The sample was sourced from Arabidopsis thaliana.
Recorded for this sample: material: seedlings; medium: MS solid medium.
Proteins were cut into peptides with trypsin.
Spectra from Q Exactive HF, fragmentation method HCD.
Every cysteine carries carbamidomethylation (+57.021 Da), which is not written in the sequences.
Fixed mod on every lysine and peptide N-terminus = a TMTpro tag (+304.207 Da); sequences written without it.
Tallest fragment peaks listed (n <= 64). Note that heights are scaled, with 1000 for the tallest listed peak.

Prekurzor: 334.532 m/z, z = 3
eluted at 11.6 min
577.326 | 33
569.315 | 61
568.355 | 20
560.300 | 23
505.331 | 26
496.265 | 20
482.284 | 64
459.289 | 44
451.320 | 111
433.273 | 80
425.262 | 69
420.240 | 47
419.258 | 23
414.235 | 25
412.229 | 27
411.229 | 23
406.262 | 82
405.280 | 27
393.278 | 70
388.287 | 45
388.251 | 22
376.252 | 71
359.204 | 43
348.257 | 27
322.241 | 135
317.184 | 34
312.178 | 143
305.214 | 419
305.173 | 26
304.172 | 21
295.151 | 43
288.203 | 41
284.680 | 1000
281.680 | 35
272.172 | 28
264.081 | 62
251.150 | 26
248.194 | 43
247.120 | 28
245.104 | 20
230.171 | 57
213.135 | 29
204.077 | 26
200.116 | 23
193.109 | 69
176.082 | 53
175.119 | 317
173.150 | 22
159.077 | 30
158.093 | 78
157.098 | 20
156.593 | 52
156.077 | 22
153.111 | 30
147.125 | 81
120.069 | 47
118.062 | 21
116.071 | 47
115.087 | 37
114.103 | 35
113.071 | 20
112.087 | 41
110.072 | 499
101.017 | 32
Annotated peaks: 110.072 imm. H | 112.087 imm. R-NH3 | 156.593 y2(2+) | 158.093 y1-NH3 | 175.119 y1 | 213.135 y3(2+) | 295.151 y2-NH3 | 305.214 cleaved tag | 312.178 y2 | 348.257 a1 | 376.252 b1 | 414.235 b6(2+) | 425.262 y3 | 482.284 y4 | 577.326 b4
Peptide call: ASGGIHR
Est. probability: 50%
Also possible: ASGIGHR 20%
These differ by one swap of neighbours.